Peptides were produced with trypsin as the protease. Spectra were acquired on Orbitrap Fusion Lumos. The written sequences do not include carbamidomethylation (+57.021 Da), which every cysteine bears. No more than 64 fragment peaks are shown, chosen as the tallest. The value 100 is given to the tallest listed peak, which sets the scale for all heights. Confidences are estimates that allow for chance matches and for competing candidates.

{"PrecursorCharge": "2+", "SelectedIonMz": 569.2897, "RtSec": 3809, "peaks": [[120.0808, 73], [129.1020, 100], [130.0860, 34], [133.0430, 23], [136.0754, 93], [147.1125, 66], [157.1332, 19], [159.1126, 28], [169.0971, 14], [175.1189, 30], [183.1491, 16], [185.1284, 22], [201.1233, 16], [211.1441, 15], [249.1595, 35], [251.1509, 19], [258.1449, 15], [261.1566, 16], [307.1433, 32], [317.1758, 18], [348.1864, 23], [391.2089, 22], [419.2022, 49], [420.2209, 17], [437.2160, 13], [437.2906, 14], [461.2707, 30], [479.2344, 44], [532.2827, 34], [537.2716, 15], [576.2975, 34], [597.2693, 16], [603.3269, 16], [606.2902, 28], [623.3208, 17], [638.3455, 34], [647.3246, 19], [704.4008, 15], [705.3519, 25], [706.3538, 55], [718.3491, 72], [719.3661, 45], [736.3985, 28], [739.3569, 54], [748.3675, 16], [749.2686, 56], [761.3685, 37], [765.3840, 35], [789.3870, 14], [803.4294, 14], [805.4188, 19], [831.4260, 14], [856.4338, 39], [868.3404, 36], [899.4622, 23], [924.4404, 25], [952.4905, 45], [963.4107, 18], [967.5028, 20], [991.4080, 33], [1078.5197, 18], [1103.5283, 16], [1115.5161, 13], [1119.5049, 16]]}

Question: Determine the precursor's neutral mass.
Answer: First m/z − 1.00728, then × 2: 1136.565 Da.

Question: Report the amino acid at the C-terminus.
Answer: Lysine, written K.

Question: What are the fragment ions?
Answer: y1-H2O at 129.1020, y1-NH3 at 130.0860, immonium C(cam) at 133.0430, y1 at 147.1125, y2 at 307.1433, a4 at 391.2089, b4 at 419.2022, y3 at 420.2209, int HLAD at 437.2160, b5 at 532.2827, b6 at 603.3269, y5 at 606.2902, b7 at 718.3491, y6 at 719.3661, b8 at 831.4260, y7 at 856.4338

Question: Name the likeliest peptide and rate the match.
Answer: [-17.0265]-QAVHLADICK (99%)